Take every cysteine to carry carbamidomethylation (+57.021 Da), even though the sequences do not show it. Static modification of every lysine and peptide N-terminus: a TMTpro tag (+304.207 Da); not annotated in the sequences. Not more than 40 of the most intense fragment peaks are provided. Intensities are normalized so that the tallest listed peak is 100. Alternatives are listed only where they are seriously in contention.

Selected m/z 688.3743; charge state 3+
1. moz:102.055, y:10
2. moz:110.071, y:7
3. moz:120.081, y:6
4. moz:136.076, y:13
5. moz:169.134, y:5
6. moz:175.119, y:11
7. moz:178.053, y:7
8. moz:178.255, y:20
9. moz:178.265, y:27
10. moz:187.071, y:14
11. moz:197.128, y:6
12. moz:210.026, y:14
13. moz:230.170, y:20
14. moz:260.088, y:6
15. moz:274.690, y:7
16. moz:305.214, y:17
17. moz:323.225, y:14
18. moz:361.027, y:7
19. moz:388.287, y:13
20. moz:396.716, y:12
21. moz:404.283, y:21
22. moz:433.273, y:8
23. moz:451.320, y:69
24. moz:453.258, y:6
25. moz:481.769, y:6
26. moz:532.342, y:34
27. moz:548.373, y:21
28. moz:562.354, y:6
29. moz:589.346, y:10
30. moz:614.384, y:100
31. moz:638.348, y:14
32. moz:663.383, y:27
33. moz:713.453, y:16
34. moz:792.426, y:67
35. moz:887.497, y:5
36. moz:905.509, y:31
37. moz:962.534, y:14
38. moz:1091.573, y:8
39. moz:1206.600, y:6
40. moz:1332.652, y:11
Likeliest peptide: VQMELGEDGSVYK 0.99
Modifications: only the fixed ones | Formula: C78[13C]14H149N17[15N]4O29S | Monoisotopic mass: 2062.0902 Da | Share of listed intensity explained: 66% | Backbone bonds with an ion: 11 of 12 | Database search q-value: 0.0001 | From protein: Ral guanine nucleotide dissociation stimulator-like 2 (Rgl2, Q61193) | Organism: Mus musculus | Order not shown by the fragments: G9-S10
Ions assigned: 614.384: y2, 451.320: y1, 792.426: b4, 532.342: b2, 905.509: b5, 663.383: b3, 404.283: b1, 305.214: whole tag, 713.453: y3, 187.071: internal-GE, 962.534: b6, 136.076: imm Y, 1332.652: b10-H2O, 102.055: imm E, 1091.573: b7, 260.088: internal-DGS, 1206.600: b8, 887.497: b5-H2O

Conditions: Material from Mus musculus was analysed. Digestion enzyme: trypsin. Acquisition details: instrument Orbitrap Fusion Lumos, fragmentation HCD.